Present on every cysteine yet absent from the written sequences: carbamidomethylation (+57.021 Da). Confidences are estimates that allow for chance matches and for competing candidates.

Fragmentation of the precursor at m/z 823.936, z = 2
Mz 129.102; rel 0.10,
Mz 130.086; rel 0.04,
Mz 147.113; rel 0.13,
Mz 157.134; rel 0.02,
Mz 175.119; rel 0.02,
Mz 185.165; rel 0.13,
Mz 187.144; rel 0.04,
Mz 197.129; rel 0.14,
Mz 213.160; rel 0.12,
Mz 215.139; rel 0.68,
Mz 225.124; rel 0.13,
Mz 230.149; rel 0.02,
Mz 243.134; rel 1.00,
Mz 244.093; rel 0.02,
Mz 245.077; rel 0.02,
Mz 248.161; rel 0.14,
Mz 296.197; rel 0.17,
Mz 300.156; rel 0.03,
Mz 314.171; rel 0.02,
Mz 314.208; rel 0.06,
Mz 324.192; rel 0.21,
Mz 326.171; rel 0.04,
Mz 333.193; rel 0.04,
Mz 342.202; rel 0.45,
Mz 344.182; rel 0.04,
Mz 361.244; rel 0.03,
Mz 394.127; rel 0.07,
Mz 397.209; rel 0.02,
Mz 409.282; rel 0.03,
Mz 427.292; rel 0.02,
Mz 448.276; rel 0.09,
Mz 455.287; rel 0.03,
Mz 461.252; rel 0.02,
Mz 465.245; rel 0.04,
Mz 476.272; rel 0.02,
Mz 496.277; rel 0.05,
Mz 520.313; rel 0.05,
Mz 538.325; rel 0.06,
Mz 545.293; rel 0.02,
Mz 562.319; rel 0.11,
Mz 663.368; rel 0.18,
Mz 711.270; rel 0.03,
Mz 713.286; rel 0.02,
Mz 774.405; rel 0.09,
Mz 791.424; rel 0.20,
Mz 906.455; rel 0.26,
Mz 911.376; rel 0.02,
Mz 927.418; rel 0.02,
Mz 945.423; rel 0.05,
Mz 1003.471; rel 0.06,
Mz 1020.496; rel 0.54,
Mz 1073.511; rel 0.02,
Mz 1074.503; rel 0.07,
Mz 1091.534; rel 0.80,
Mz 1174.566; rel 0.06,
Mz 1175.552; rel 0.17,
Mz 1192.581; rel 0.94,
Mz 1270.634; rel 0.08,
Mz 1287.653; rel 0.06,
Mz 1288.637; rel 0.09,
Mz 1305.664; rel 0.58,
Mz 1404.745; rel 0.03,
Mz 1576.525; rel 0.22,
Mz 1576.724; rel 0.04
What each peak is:
* 129.10 = y1-H2O
* 130.09 = y1-NH3
* 147.11 = y1
* 185.17 = int(LV-CO)
* 213.16 = int(LV)
* 215.14 = a2
* 225.12 = b2-H2O
* 230.15 = y2-H2O
* 243.13 = b2
* 244.09 = int(DQ)
* 248.16 = y2
* 314.21 = a3
* 324.19 = b3-H2O
* 342.20 = b3
* 361.24 = y3
* 427.29 = a4
* 448.28 = y4
* 455.29 = b4
* 538.33 = b5-H2O
* 545.29 = y5-NH3
* 562.32 = y5
* 663.37 = y6
* 774.41 = y7-NH3
* 791.42 = y7
* 906.46 = y8
* 1003.47 = y9-NH3
* 1020.50 = y9
* 1074.50 = y10-NH3
* 1091.53 = y10
* 1174.57 = y11-H2O
* 1175.55 = y11-NH3
* 1192.58 = y11
* 1287.65 = y12-H2O
* 1288.64 = y12-NH3
* 1305.66 = y12
* 1404.75 = y13
Shortlist: {"ELVLTANDQTNSITK": "99%"}
PTMs: none | Calculated monoisotopic mass: 1645.8523 Da | Bond coverage: 13 of 14 | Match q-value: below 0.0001 | Residues whose order the peaks leave open: E1-L2

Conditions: The sample derives from Schistosoma mansoni. Recorded for this sample: material: esophageal fragment; time: adult, 45 days after mouse infection. The digesting enzyme was trypsin.